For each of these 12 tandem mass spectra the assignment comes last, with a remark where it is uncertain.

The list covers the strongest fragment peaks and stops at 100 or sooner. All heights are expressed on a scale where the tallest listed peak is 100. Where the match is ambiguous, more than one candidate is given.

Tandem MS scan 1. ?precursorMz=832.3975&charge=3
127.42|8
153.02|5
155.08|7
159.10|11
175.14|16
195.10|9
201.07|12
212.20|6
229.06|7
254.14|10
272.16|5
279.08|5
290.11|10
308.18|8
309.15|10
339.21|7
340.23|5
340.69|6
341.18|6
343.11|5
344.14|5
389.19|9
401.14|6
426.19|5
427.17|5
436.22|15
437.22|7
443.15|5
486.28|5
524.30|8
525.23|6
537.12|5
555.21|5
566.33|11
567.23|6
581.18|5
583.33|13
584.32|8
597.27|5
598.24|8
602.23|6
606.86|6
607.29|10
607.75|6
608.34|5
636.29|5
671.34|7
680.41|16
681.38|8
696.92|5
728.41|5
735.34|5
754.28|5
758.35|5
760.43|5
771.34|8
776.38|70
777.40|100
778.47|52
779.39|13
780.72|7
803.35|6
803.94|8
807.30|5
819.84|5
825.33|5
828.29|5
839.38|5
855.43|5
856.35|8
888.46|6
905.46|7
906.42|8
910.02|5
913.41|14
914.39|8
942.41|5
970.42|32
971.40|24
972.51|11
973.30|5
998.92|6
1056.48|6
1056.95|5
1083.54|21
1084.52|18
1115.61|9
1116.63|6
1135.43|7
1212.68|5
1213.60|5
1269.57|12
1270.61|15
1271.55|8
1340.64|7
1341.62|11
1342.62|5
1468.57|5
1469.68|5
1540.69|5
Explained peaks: none made
Leading candidate: no peptide assigned

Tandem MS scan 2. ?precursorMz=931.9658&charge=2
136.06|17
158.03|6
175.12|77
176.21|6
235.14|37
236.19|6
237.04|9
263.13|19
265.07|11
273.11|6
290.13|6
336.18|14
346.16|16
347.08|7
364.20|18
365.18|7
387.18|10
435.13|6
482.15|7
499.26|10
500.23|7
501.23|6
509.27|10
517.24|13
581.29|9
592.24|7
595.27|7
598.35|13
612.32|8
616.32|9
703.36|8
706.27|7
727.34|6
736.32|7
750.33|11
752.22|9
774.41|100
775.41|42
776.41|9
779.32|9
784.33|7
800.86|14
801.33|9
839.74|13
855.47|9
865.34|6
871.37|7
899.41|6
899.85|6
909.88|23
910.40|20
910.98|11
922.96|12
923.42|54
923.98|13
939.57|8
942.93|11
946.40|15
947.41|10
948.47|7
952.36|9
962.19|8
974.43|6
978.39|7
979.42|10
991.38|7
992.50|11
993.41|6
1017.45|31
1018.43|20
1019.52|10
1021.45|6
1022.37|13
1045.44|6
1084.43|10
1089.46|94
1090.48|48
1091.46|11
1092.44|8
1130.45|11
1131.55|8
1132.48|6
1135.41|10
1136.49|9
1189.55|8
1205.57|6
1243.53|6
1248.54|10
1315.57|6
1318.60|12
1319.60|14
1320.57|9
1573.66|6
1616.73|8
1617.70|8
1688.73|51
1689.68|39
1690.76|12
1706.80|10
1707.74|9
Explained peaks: none made
Leading candidate: no reliable match

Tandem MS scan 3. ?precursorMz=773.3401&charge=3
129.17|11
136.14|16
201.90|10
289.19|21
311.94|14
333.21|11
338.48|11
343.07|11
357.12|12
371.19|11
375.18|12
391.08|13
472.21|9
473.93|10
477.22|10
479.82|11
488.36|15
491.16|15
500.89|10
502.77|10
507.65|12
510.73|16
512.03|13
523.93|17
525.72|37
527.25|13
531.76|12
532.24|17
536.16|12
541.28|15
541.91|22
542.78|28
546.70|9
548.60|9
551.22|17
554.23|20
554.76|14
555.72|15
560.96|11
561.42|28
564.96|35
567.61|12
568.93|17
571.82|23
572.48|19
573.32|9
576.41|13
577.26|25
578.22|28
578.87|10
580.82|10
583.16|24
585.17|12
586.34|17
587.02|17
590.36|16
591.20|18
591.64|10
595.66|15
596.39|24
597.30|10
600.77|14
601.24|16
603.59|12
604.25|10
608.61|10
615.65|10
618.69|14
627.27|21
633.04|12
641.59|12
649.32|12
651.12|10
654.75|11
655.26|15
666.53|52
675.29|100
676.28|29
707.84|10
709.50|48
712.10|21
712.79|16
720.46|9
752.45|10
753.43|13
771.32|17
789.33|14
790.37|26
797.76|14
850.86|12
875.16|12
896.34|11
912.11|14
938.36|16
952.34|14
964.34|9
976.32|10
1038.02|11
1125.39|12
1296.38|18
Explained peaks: imm(Y) (136.14), y3 (333.21), b3 (391.08), y5 (491.16), y6 (578.22), y12(2+) (591.20), b5-NH3 (601.24), b11(2+) (655.26), y7 (675.29), y7 M+1 (676.28), y8 (789.33), y16(2+) (850.86), y9 (952.34), y19(2+) (1038.02)
Leading candidate: NEM[+15.9949]NINYKNGN[+0.9840]GYNPSGTTGR (low); or NEM[+15.9949]NINYKN[+0.9840]GNGYNPSGTTGR (very low); or NEM[+15.9949]NIN[+0.9840]YKNGNGYNPSGTTGR (very low); or NEM[+15.9949]NINYKNGNGYN[+0.9840]PSGTTGR (very low)

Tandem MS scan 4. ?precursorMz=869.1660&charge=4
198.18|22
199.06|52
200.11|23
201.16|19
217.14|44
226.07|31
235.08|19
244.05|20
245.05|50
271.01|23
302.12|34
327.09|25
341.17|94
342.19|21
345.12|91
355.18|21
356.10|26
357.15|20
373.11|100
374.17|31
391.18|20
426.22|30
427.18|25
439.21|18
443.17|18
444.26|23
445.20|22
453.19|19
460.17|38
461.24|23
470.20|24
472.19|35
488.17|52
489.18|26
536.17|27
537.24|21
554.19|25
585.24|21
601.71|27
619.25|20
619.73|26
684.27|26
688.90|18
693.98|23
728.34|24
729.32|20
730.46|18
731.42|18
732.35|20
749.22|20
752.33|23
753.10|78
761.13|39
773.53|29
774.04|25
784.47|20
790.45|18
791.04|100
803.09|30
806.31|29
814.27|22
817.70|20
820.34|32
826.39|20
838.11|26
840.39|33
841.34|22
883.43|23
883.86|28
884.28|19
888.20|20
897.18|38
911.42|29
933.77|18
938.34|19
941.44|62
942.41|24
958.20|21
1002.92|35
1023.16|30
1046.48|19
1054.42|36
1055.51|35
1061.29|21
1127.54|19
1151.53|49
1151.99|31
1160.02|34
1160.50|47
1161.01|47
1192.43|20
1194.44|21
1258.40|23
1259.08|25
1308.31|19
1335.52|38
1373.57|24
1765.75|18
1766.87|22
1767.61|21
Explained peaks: a2 (217.14), b2 (245.05), b3 (302.12), b4-H2O (355.18), b4-NH3 (356.10), b4 (373.11), b4 M+1 (374.17), y3 (391.18), b5 (472.19), y21(3+) (774.04), y7 (840.39), y7 M+1 (841.34), y16(2+) (883.43), y24(3+) (888.20), y8 (941.44), y18(2+) (1002.92), y9 (1054.42), a11 (1127.54), y21(2+) (1160.50), y23(2+) or b24-H2O(2+) (1258.40), y12 (1335.52), y16 (1765.75), y16 M+1 (1766.87)
Leading candidate: N[+0.9840]EGAVPQDFPVPFAHTPSFVGSHITGYDNMLK (high)

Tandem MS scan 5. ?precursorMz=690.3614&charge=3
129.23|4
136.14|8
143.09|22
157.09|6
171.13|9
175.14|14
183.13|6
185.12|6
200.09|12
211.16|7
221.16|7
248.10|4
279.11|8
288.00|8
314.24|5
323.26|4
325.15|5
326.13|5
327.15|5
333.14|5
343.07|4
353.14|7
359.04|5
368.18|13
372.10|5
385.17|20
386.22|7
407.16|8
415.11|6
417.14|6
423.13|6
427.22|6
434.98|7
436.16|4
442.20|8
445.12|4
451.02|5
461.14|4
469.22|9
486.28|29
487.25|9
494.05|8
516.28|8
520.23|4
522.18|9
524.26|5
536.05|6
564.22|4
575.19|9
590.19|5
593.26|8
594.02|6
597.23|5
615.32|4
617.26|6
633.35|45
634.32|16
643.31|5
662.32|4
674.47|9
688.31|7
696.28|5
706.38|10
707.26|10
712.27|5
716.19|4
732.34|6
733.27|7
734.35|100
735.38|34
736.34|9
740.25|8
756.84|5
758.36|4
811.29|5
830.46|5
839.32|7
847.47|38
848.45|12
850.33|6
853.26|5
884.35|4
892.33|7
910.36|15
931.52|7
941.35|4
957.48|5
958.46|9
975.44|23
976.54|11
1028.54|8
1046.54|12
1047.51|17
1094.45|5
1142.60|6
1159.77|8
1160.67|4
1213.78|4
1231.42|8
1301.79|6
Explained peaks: imm(Y) (136.14), a2 (143.09), y1-H2O (157.09), b2 (171.13), y1 (175.14), y3-NH3 or y6(2+) (368.18), y3 (385.17), y3 M+1 (386.22), y4-NH3 (469.22), y4 (486.28), y4 M+1 (487.25), y5-H2O (615.32), y5 (633.35), y5 M+1 (634.32), y6 (734.35), y6 M+1 (735.38), y7-NH3 (830.46), b8 (839.32), y7 (847.47), y7 M+1 (848.45), b9-H2O (892.33), b9 (910.36), y8-H2O (957.48), y8-NH3 (958.46), y8 (975.44), y8 M+1 (976.54), y9 (1046.54), b11 (1094.45), y10 (1159.77), y10 M+1 (1160.67), y12 (1301.79)
Leading candidate: GLFN[+0.9840]GDYAALAQLTFTPIR (high)

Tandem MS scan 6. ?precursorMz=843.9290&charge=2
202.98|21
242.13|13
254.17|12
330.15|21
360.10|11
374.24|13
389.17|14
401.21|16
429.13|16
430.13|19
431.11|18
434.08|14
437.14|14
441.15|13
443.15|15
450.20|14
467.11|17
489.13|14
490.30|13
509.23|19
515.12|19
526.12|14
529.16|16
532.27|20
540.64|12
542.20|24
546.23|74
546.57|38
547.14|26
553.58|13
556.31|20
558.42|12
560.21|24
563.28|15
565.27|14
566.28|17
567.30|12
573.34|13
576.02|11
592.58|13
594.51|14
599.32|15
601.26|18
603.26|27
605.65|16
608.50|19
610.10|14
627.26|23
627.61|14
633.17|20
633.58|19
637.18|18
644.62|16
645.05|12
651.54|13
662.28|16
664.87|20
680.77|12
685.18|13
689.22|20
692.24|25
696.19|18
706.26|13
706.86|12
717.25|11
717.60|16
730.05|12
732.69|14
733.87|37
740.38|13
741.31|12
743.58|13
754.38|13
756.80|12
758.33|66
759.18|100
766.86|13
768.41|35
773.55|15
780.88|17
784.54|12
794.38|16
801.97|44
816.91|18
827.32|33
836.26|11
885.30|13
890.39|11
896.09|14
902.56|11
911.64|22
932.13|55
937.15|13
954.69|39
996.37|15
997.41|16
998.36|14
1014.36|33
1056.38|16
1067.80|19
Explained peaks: a2 (202.98), b3 (360.10), b4-H2O (429.13), y4 (489.13), a5 (532.27), b5-H2O (542.20), y5 (546.23), b5 (560.21), y7 (758.33), y9-NH3 (997.41), y9 (1014.36)
Leading candidate: VMESLIQQPN[+0.9840]GKGER (very high)

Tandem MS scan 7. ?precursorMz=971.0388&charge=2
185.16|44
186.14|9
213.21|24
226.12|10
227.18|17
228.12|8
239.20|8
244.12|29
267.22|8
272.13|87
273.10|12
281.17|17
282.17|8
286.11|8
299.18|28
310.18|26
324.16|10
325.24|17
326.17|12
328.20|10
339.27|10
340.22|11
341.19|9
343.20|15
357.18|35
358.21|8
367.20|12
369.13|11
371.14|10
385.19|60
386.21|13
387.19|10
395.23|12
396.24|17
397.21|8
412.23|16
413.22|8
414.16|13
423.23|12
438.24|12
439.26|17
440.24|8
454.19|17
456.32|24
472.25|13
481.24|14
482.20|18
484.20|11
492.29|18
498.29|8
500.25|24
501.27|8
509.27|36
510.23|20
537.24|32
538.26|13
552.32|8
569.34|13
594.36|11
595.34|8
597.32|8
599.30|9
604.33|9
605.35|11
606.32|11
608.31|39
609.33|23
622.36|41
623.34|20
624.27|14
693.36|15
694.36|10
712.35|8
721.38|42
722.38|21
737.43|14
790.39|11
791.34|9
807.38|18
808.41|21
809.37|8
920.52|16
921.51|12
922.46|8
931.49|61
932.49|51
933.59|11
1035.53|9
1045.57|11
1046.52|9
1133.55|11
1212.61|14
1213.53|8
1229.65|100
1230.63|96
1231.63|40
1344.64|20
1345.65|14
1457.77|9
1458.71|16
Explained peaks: a2 (185.16), b2 (213.21), y2 or b3-H2O (310.18), b3 (328.20), a4 (357.18), b4-H2O (367.20), b4 (385.19), b4 M+1 (386.21), y3 (423.23), a5 (456.32), b5 (484.20), y4 (537.24), y4 M+1 (538.26), a6 (569.34), b6 (597.32), y5 (608.31), b7 (712.35), y6 (721.38), y6 M+1 (722.38), y15(2+) (807.38), b8 (809.37), y8 (931.49), y9 (1045.57), y9 M+1 (1046.52), y11-NH3 (1212.61), y11-NH3 M+1 (1213.53), y11 (1229.65), y11 M+1 (1230.63), y12 (1344.64), y12 M+1 (1345.65), y13 (1457.77)
Leading candidate: LVN[+0.9840]GVLDPSNPILANIYK (very high)

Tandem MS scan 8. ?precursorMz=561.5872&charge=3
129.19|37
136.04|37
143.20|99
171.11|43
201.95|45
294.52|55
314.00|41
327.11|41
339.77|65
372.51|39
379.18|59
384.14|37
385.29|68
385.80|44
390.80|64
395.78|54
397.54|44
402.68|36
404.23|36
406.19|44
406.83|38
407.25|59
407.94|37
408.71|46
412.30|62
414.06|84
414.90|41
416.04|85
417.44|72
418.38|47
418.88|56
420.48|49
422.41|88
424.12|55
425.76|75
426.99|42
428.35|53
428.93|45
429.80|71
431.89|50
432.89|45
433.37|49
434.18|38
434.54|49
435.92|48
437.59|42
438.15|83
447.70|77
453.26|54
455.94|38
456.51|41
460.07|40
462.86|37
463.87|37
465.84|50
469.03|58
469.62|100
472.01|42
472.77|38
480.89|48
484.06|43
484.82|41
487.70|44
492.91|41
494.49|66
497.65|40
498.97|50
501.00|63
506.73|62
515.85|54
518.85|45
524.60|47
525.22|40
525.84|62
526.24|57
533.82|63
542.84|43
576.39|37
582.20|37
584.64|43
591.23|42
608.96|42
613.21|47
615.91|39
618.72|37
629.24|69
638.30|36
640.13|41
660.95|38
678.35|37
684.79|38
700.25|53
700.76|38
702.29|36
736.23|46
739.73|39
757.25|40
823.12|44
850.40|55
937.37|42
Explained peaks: none made
Leading candidate: none found

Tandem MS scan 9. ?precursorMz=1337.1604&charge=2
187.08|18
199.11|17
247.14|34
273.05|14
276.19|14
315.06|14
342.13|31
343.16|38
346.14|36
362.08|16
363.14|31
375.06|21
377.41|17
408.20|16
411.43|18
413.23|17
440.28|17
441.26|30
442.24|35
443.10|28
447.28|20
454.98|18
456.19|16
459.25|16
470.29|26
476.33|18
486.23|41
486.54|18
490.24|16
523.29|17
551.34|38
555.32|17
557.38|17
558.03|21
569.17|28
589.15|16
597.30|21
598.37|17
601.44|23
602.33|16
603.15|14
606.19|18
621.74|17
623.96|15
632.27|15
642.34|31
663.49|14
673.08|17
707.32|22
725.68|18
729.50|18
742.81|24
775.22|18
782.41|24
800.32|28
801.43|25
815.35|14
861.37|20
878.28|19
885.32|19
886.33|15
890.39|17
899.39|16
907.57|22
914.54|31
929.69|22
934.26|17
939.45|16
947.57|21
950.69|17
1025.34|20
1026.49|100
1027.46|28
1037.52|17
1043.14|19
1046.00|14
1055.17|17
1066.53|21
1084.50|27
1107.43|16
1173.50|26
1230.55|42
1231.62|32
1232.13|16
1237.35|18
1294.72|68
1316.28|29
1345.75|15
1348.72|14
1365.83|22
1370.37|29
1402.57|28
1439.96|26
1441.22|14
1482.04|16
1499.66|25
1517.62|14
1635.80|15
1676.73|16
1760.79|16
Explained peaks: a2 (199.11), y2 (276.19), b3 (342.13), a4 (413.23), b4 (441.26), y4 (486.23), b5-H2O (551.34), b5 (569.17), y5-H2O (597.30), y7 (800.32), b7 (815.35), b8 (914.54), y9 (1026.49), y9 M+1 (1027.46), y10 (1173.50), y11 (1230.55), y11 M+1 (1231.62), y13 (1402.57), y14-NH3 (1499.66)
Leading candidate: LIDVQVFVDQNGN[+0.9840]GFPEANEPITR (high)

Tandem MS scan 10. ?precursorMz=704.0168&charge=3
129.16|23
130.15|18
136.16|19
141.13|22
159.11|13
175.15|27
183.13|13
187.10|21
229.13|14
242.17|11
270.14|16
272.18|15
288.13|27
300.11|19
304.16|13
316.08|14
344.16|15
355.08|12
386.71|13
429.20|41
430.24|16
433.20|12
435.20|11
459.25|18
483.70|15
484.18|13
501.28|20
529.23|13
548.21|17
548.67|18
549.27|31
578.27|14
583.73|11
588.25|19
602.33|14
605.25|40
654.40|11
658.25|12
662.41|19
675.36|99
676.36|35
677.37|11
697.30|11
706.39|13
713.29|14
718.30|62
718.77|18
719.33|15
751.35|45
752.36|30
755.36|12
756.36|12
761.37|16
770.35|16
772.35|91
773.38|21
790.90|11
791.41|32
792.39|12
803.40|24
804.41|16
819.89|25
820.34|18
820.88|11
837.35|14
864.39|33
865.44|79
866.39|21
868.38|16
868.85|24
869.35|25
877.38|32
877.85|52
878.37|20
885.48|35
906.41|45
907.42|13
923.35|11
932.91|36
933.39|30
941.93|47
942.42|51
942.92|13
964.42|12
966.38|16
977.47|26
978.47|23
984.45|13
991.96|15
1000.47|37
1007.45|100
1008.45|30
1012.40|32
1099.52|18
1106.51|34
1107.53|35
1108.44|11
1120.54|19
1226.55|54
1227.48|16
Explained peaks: b2 or y1-H2O (129.16), y2-H2O (242.17), b10(2+) (548.21), y6 (578.27), b12(2+) (654.40), y7 (675.36), y7 M+1 (676.36), b13(2+) (718.30), y14(2+) (770.35), y8 (803.40), y8 M+1 (804.41), y15(2+) (819.89), y16(2+) (877.85), y17(2+) (942.42), b9 (966.38)
Leading candidate: GAVEDVELDEVLKPGFGGIK and a calcium ion in place of two protons (+37.947 Da), position not fixed by the fragments (high)

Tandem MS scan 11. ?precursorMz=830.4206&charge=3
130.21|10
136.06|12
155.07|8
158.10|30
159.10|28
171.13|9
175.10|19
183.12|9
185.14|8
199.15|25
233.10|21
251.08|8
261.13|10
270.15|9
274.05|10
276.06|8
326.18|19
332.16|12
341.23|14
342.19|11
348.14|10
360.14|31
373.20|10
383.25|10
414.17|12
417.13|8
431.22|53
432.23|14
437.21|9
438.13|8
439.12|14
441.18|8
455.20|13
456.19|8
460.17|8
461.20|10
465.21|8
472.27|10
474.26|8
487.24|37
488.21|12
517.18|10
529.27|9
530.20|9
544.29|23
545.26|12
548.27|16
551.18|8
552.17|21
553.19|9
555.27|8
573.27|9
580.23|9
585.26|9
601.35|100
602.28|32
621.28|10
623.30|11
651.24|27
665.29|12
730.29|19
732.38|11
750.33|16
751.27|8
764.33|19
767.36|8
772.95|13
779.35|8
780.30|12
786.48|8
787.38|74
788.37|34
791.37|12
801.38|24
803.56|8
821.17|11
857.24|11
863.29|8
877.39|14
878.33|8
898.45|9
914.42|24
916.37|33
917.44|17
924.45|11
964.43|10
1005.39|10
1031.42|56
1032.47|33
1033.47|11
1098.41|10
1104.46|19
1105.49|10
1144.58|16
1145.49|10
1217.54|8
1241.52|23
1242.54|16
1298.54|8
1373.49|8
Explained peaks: imm(Y) (136.06), y1-NH3 (158.10), imm(W) (159.10), y1 (175.10), a2 (199.15), y3 (360.14), y4-NH3 (414.17), y4 (431.22), y4 M+1 (432.23), b4-H2O (487.24), y5 (544.29), y6 (601.35), y6 M+1 (602.28), y11(2+) (621.28), b5 (665.29), a6 (750.33), y7 (787.38), y7 M+1 (788.37), b7 (877.39), b7 M+1 (878.33), y8-H2O (898.45), y8 (916.37), y8 M+1 (917.44), b18-H2O(2+) (964.43), y9 (1031.42), y9 M+1 (1032.47), y10 (1144.58), y10 M+1 (1145.49), y11 (1241.52), y11 M+1 (1242.54), y12 (1298.54)
Leading candidate: LIN[+0.9840]YC[+57.0215]LVVGGTGPLDEWGIAGQR (high)

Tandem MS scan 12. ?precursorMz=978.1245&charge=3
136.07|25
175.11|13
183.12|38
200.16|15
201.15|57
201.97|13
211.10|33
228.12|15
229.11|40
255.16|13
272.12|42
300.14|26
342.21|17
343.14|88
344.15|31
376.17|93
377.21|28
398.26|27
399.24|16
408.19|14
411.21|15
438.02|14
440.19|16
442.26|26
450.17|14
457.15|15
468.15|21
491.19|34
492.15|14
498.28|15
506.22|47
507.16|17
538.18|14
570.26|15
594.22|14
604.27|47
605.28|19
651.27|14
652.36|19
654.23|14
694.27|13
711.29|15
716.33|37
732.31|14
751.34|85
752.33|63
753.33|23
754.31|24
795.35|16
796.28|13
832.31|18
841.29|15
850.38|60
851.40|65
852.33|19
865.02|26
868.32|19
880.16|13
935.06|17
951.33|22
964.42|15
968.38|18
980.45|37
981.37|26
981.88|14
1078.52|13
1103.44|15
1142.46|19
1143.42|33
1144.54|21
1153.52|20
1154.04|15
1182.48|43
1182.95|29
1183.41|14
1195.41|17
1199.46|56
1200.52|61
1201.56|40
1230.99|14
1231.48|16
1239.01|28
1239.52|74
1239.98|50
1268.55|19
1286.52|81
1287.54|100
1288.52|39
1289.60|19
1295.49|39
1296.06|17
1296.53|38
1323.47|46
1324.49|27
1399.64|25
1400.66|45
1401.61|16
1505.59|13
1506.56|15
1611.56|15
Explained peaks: imm(Y) (136.07), y1 (175.11), a2 (201.15), b2-H2O (211.10), b2 (229.11), y2-NH3 (272.12), b3 (343.14), y3 (376.17), y3 M+1 (377.21), y4 (491.19), y4 M+1 (492.15), b5 (570.26), y5 (604.27), y5 M+1 (605.28), b7-NH3 or b13(2+) (711.29), y6 (751.34), y7 (850.38), b18-H2O(2+) (968.38), y17(2+) (981.88), y19(2+) (1103.44), y9 (1142.46), y20(2+) (1153.52), y21(2+) or y10-NH3 (1182.48), y10 (1199.46), y22(2+) (1239.52), y11-H2O (1268.55), y11 (1286.52), y23(2+) (1295.49), b12 (1323.47), b12 M+1 (1324.49), y12 (1399.64)
Leading candidate: DLNINGTQDSNEPIISGYEVFLDSNR with a sodium ion in place of a proton (+21.982 Da); the site is not settled (high)

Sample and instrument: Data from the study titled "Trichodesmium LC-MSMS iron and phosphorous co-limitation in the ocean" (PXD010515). Species of origin: Trichodesmium erythraeum IMS101. Sample details: strain: IMS101. Peptides were produced with trypsin as the protease. Run on Orbitrap Fusion. Fragment tolerance: 0.5 m/z.